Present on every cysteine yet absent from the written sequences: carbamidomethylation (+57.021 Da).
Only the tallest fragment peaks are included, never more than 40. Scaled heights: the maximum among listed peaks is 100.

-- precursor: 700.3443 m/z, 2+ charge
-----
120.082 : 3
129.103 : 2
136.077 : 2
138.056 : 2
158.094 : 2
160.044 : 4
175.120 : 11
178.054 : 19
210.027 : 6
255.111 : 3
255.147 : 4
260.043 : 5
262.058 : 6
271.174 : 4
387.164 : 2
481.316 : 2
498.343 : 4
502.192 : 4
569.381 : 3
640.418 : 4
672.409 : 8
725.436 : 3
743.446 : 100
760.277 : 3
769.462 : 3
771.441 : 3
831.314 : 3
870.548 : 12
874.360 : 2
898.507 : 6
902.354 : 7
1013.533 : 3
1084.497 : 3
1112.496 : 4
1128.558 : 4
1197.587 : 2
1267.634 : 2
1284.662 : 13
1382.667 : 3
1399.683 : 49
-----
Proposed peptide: DRDDEEAAPLLR
Probability correct: 0.99
Also possible: nothing close
Modified residues: none; Chemical formula: C57H94N18O23; Theoretical neutral mass: 1398.6739 Da; Error: +0.1 ppm; Matched intensity: 42%; Bonds covered: 10 of 11; Residues whose order the peaks leave open: P9-L10
Fragment matches: [(158.094, "y1-NH3"), (175.120, "y1"), (255.111, "b2-NH3"), (387.164, "b3"), (481.316, "y4-NH3"), (498.343, "y4"), (502.192, "b4"), (569.381, "y5"), (640.418, "y6"), (760.277, "b6"), (769.462, "y7"), (831.314, "b7"), (874.360, "a8"), (898.507, "y8"), (902.354, "b8"), (1013.533, "y9"), (1084.497, "a10"), (1112.496, "b10"), (1128.558, "y10"), (1267.634, "y11-NH3"), (1284.662, "y11"), (1399.683, "prec")]

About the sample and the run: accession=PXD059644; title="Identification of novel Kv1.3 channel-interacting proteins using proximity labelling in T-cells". The sample under study is from Homo sapiens. Recorded for this sample: strain: Jurkat clone E6-1; material: cells; medium: RPMI-1640 with 10% FBS. Peptides were produced with trypsin as the protease. Which instrument? Q Exactive. Fragment peaks have been charge-reduced to 1+ wherever their charge could be determined.